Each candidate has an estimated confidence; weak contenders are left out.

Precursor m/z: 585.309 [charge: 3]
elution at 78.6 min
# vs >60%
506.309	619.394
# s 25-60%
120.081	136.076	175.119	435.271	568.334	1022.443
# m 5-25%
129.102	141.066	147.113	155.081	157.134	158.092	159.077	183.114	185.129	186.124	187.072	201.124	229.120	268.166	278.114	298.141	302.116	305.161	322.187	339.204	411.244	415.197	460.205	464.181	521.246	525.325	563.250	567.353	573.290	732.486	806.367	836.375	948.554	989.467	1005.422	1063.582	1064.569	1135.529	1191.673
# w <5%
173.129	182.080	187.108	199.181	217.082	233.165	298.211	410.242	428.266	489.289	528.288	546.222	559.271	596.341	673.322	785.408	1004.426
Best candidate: ADYNVKDTDILALFR
P(correct): 99%
Modifications: none
Chemical formula: C79H124N20O25
Matched intensity: 69%
Cleavages seen: 11 of 14
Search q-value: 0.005
Neutral mass: 1752.905 Da
Peptide ends: one end was not made by the enzyme
Residues whose order the peaks leave open: A1-D2, Y3-N4, T8-D9
Ion assignments:
mz,ion
175.119,y(1)
322.187,y(2)
435.271,y(3)
506.309,y(4)
619.394,y(5)
948.554,y(8)
1063.582,y(9)
1191.673,y(10)
596.341,y(10)++
187.072,b(2)
464.181,b(4)
563.250,b(5)
806.367,b(7)
1022.443,b(9)
1135.529,b(10)
158.092,y(1)-NH3
305.161,y(2)-NH3
489.289,y(4)-NH3
546.222,b(5)-NH3
1004.426,b(9)-H2O
1005.422,b(9)-NH3
159.077,a(2)
157.134,LA-CO internal
185.129,LA internal
201.124,DI-CO internal
217.082,DT internal
229.120,DI internal
278.114,YN internal
298.211,ILA internal
460.205,KDTD internal
120.081,immonium F
136.076,immonium Y

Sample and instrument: Experimental condition: organism: Undaria pinnatifida; medium: Provasoli enriched seawater; extract: acid-extracted histones, in-gel trypsin digest; method: Orbitrap Astral, data-dependent acquisition. Digestion was done with trypsin. Precursors were fragmented using HCD.